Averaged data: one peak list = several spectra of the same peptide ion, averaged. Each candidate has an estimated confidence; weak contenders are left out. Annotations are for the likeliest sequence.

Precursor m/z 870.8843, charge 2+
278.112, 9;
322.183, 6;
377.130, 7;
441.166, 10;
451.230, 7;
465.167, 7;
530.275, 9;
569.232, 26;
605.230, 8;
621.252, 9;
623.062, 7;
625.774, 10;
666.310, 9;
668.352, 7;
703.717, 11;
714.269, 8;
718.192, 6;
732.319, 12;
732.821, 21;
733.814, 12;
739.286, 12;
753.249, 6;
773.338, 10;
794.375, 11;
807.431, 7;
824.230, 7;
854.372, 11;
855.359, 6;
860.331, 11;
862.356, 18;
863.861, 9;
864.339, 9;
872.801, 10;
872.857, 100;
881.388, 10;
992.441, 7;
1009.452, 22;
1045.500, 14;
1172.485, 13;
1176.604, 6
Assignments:
ion	m/z
y2	322.183
y3	451.230
y5	666.310
y6	794.375
y7	881.388
y8	1009.452
y9	1172.485
b2	278.112
b3	441.166
b4	569.232
b5	732.319
b6	860.331
y7-NH3	864.339
y8-NH3	992.441
b5-H2O	714.269
precursor-NH3^2+	862.356
First choice: NYYQYQSQSQEFR (firm)
Modifications: none
Elemental formula: C77H105N21O26
Calculated mass: 1739.7540 Da
Cleavages seen: 9 of 12
Residues the ladder does not order: N1-Y2, S9-Q10, F12-R13

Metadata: Species of origin: Zea mays. Fragmentation was done with CID.